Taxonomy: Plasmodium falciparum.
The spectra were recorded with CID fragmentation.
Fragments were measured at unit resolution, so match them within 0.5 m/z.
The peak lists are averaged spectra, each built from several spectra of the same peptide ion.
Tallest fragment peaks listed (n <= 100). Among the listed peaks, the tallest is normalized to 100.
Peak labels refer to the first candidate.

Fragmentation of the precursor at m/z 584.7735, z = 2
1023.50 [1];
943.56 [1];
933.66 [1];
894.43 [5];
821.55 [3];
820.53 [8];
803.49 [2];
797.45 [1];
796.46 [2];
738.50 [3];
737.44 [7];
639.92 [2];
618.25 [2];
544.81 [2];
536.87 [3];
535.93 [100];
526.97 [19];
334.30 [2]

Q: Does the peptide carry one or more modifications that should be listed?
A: Yes, report phosphorylation on T3.

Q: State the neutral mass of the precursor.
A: Mass (neutral) 1167.532 Da, computed as (m/z − 1.00728) × 2.

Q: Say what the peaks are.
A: {"y6": 737.44, "b5": 618.25, "b7 +FE": 894.43, "y7-H3PO4": 820.53, "y8-H3PO4": 933.66, "b3-H3PO4": 334.30, "b7-H3PO4": 796.46, "precursor-H3PO4^2": 535.93, "y6 13C": 738.50, "b7-H3PO4 13C": 797.45, "y7-H3PO4 13C": 821.55}

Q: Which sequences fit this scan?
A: HLT[+79.9663]GEFEKK 0.99

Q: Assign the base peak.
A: The signal at m/z 535.93 corresponds to precursor-H3PO4^2, namely the whole peptide after loss of phosphoric acid.

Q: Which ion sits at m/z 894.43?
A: The ion b7 accounts for m/z 894.43: the first 7 residues (HLTGEFE), charge 1+.

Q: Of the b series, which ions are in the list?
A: b5 and b7.

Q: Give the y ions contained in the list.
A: y6.